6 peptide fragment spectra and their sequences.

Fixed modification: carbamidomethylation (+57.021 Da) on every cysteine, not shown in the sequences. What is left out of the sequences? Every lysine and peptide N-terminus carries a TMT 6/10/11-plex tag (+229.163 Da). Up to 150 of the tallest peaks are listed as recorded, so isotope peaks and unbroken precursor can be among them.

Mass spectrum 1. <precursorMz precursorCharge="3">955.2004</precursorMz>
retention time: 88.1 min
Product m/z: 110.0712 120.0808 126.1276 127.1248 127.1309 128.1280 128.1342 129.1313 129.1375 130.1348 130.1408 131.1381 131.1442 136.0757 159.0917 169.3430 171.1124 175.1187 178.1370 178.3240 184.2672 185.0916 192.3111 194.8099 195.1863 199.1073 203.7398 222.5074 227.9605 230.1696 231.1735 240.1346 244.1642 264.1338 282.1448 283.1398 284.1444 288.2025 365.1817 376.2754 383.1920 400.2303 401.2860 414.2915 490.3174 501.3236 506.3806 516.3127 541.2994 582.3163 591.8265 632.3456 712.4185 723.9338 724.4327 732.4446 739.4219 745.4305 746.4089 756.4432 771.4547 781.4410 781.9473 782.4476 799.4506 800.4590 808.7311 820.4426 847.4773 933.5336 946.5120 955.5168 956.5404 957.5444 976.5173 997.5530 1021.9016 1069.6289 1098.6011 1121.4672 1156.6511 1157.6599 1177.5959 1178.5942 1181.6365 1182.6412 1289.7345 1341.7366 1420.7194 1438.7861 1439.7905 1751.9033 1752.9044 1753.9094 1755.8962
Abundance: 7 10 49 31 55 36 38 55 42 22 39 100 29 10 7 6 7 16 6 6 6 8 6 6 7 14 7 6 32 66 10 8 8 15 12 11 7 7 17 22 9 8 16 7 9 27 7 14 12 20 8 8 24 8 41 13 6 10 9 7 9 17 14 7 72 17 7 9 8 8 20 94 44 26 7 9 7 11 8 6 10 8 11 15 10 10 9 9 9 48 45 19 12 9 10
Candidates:
1. ALSPNSPTTTLLPGQSIPLTEDILR, 99%
Bonds covered: 15 of 24
Fragment annotation:
- y1, 175.1187
- y2, 288.2025
- y3, 401.2860
- y4, 516.3127
- y6, 746.4089
- y9, 1069.6289
- y10, 1156.6511
- y12, 1341.7366
- y13, 1438.7861
- b2, 414.2915
- b3, 501.3236
- b5, 712.4185
- b6, 799.4506
- b8, 997.5530
- b9, 1098.6011
- b6-18, 781.4410
- b10-18, 1181.6365
- a6, 771.4547
- int PGQ, 283.1398
- whole tag, 230.1696
- reporter, 126.1276
- reporter, 127.1248
- reporter, 127.1309
- reporter, 128.1280
- reporter, 128.1342
- reporter, 129.1313
- reporter, 129.1375
- reporter, 130.1348
- reporter, 130.1408
- reporter, 131.1381
- reporter, 131.1442
- whole tag M+1, 231.1735
- b6-18 M+1, 782.4476
- b6 M+1, 800.4590
- y10 M+1, 1157.6599
- b10-18 M+1, 1182.6412
- y13 M+1, 1439.7905

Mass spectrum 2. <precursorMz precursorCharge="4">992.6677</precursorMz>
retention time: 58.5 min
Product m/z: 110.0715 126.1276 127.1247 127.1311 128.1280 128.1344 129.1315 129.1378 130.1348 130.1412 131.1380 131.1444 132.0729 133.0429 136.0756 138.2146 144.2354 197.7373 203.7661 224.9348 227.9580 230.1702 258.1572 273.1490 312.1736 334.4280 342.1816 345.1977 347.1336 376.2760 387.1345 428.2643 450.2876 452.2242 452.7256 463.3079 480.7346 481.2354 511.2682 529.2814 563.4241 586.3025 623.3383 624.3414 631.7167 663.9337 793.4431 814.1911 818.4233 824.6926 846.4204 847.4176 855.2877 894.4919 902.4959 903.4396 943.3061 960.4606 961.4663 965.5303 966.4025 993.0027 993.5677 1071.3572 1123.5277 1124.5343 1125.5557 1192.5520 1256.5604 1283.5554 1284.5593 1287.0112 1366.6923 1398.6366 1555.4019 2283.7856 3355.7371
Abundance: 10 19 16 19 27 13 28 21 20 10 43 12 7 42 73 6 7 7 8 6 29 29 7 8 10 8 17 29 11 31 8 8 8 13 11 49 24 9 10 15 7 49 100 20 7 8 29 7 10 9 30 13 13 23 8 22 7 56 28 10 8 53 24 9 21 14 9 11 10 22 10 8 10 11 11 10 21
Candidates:
1. DPSGPYGGYCIPCECNGHSETCDCATGICSK, 99%
Bonds covered: 15 of 30
Fragment annotation:
- y1, 376.2760
- y2, 463.3079
- y3, 623.3383
- y3^2+, 312.1736
- y5, 793.4431
- y6, 894.4919
- y7, 965.5303
- y8, 1125.5557
- b1, 345.1977
- b3, 529.2814
- b4, 586.3025
- b6, 846.4204
- b7, 903.4396
- b8, 960.4606
- b9, 1123.5277
- b10, 1283.5554
- b3-18, 511.2682
- a6, 818.4233
- int PCE, 387.1345
- imm(H), 110.0715
- imm(C(cam)), 133.0429
- imm(Y), 136.0756
- whole tag, 230.1702
- reporter, 126.1276
- reporter, 127.1247
- reporter, 127.1311
- reporter, 128.1280
- reporter, 128.1344
- reporter, 129.1315
- reporter, 129.1378
- reporter, 130.1348
- reporter, 130.1412
- reporter, 131.1380
- reporter, 131.1444
- y3 M+1, 624.3414
- b6 M+1, 847.4176
- b8 M+1, 961.4663
- b9 M+1, 1124.5343
- b10 M+1, 1284.5593

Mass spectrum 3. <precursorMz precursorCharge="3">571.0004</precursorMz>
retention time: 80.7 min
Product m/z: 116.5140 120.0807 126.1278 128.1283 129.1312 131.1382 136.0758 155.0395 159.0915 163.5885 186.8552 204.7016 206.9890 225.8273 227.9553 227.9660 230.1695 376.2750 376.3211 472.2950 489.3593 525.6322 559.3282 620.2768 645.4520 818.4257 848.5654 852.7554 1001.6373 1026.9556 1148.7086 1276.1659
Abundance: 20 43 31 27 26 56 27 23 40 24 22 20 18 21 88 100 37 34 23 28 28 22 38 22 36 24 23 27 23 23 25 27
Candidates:
1. ELSMQTFGVLK, 99%
Bonds covered: 6 of 10
Fragment annotation:
- y1, 376.2750
- y2, 489.3593
- y4, 645.4520
- b2, 472.2950
- b3, 559.3282
- b5, 818.4257
- imm(F), 120.0807
- whole tag, 230.1695
- reporter, 126.1278
- reporter, 128.1283
- reporter, 129.1312
- reporter, 131.1382

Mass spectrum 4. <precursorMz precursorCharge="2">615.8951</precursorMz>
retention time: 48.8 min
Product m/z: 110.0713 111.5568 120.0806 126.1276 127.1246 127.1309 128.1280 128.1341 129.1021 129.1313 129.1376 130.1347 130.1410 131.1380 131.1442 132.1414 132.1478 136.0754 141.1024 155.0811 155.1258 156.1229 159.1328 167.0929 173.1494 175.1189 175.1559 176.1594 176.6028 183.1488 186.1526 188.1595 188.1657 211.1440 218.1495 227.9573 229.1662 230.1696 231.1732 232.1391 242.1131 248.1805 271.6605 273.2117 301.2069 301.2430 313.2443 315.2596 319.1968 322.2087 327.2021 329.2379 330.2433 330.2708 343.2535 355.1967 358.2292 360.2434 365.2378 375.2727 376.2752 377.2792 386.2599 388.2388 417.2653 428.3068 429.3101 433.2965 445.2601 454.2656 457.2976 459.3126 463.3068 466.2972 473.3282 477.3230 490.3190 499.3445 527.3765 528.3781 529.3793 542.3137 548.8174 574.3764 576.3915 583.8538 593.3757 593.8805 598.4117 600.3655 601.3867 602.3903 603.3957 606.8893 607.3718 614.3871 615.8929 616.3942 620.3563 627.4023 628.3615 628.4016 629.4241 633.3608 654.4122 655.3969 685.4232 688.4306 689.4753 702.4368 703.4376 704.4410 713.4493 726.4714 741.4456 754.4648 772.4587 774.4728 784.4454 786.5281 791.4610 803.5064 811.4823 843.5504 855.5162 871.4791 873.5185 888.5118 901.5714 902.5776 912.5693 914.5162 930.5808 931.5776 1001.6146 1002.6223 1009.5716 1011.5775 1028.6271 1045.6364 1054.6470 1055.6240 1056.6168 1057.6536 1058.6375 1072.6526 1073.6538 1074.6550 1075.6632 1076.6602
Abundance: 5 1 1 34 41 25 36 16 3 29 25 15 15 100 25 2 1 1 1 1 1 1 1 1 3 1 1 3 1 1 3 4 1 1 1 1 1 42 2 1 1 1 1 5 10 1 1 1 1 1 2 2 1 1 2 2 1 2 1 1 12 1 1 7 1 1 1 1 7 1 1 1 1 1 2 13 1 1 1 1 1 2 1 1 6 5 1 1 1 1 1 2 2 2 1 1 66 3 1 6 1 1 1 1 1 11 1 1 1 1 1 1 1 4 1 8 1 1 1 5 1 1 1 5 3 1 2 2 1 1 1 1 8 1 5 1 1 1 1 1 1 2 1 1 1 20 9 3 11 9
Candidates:
1. ASGPLVTK, 99%
Bonds covered: 7 of 7
Fragment annotation:
- y1, 376.2752
- y2, 477.3230
- y3, 576.3915
- y4, 689.4753
- y5, 786.5281
- y6, 843.5504
- y7, 930.5808
- b1, 301.2069
- b2, 388.2388
- b3, 445.2601
- b4, 542.3137
- b5, 655.3969
- b6, 754.4648
- b7, 855.5162
- y2-18, 459.3126
- y7-18, 912.5693
- a1, 273.2117
- a2, 360.2434
- a3, 417.2653
- a5, 627.4023
- a6, 726.4714
- parent-18^2+, 606.8893
- parent^2+, 615.8929
- int SGP, 242.1131
- int SGPL, 355.1967
- whole tag, 230.1696
- reporter, 126.1276
- reporter, 127.1246
- reporter, 127.1309
- reporter, 128.1280
- reporter, 128.1341
- reporter, 129.1313
- reporter, 129.1376
- reporter, 130.1347
- reporter, 130.1410
- reporter, 131.1380
- reporter, 131.1442
- reporter M+1, 132.1414
- reporter M+1, 132.1478
- whole tag M+1, 231.1732
- y1 M+1, 377.2792
- parent^2+ M+1, 616.3942
- a5 M+1, 628.4016
- y7 M+1, 931.5776

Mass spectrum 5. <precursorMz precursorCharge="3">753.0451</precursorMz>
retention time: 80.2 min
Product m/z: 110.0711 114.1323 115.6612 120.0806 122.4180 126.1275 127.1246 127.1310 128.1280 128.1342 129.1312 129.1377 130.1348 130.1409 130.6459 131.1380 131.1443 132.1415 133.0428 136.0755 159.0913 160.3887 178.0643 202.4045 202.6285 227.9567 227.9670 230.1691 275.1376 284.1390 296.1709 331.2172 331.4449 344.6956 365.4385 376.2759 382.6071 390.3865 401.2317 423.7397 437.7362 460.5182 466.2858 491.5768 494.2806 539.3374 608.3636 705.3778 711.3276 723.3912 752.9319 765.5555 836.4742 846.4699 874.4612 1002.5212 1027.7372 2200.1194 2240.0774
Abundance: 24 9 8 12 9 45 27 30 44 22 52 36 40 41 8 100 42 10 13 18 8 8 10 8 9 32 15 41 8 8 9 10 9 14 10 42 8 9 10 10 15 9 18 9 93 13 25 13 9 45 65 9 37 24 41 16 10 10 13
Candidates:
1. TYPPWQCCVLDTMK, 99%
Bonds covered: 8 of 13
Fragment annotation:
- y1, 376.2759
- y3, 608.3636
- y4, 723.3912
- y5, 836.4742
- b1, 331.2172
- b2, 494.2806
- b5, 874.4612
- b6, 1002.5212
- y3-17^2+, 296.1709
- y4-18, 705.3778
- a2, 466.2858
- a5, 846.4699
- int PW, 284.1390
- imm(C(cam)), 133.0428
- imm(Y), 136.0755
- imm(W), 159.0913
- whole tag, 230.1691
- reporter, 126.1275
- reporter, 127.1246
- reporter, 127.1310
- reporter, 128.1280
- reporter, 128.1342
- reporter, 129.1312
- reporter, 129.1377
- reporter, 130.1348
- reporter, 130.1409
- reporter, 131.1380
- reporter, 131.1443
- reporter M+1, 132.1415

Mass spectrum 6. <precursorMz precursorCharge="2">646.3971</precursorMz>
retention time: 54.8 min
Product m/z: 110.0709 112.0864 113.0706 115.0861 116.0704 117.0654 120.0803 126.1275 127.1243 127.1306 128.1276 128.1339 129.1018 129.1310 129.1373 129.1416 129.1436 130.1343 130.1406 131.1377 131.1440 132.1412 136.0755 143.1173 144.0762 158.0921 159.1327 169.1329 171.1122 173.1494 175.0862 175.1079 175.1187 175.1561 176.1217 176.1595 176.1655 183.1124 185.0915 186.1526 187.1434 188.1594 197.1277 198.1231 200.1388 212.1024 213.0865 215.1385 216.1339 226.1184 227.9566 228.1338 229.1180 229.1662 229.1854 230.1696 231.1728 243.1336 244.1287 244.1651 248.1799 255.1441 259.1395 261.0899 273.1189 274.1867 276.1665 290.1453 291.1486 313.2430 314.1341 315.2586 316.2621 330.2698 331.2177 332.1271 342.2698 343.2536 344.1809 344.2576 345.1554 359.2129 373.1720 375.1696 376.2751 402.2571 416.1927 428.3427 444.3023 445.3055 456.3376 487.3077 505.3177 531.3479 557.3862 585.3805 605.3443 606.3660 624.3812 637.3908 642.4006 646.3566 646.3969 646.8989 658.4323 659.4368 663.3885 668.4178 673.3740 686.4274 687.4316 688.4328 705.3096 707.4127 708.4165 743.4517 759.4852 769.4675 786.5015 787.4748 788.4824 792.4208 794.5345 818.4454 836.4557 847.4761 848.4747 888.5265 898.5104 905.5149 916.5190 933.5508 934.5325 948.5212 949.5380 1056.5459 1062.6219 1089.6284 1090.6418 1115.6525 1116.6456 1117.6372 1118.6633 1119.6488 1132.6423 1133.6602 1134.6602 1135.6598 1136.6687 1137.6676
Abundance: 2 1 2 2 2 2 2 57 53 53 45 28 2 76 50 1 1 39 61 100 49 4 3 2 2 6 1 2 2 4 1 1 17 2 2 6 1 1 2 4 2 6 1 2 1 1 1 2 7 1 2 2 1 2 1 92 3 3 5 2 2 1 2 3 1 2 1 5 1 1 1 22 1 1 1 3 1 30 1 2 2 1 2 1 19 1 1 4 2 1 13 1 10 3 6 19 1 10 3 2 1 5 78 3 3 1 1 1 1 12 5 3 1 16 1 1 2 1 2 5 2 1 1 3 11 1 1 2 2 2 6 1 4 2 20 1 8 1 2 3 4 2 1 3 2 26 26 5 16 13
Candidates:
1. LLETTEK, 99%
Bonds covered: 6 of 6
Fragment annotation:
- y1, 376.2751
- y2, 505.3177
- y3, 606.3660
- y4, 707.4127
- y5, 836.4557
- y6, 949.5380
- b1, 343.2536
- b2, 456.3376
- b3, 585.3805
- b4, 686.4274
- b5, 787.4748
- b6, 916.5190
- y2-18, 487.3077
- y5-18, 818.4454
- b4-18, 668.4178
- b5-18, 769.4675
- b6-18, 898.5104
- a1, 315.2586
- a2, 428.3427
- a3, 557.3862
- a4, 658.4323
- a5, 759.4852
- a6, 888.5265
- parent-18^2+, 637.3908
- parent^2+, 646.3969
- int LET, 344.1809
- whole tag, 230.1696
- reporter, 126.1275
- reporter, 127.1243
- reporter, 127.1306
- reporter, 128.1276
- reporter, 128.1339
- reporter, 129.1310
- reporter, 129.1373
- reporter, 129.1416
- reporter, 129.1436
- reporter, 130.1343
- reporter, 130.1406
- reporter, 131.1377
- reporter, 131.1440
- reporter M+1, 132.1412
- whole tag M+1, 231.1728
- a1 M+1, 316.2621
- b1 M+1, 344.2576
- parent^2+ M+1, 646.8989
- a4 M+1, 659.4368
- b4 M+1, 687.4316
- b4 M+2, 688.4328
- y4 M+1, 708.4165
- b5 M+1, 788.4824

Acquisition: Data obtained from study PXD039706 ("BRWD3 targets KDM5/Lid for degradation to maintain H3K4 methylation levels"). The origin of the sample is Drosophila melanogaster. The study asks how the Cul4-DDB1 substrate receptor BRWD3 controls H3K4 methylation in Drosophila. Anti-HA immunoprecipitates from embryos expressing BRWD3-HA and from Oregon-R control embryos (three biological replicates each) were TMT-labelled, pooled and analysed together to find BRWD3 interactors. Experimental condition: material: embryos; time: 18-24 h after egg laying; extract: anti-HA immunoprecipitation; mixed conditions: BRWD3-HA IP and Oregon-R control IP, 3 replicates each. The protease here was trypsin. The measurements used Orbitrap Fusion as the mass spectrometer and HCD for fragmentation.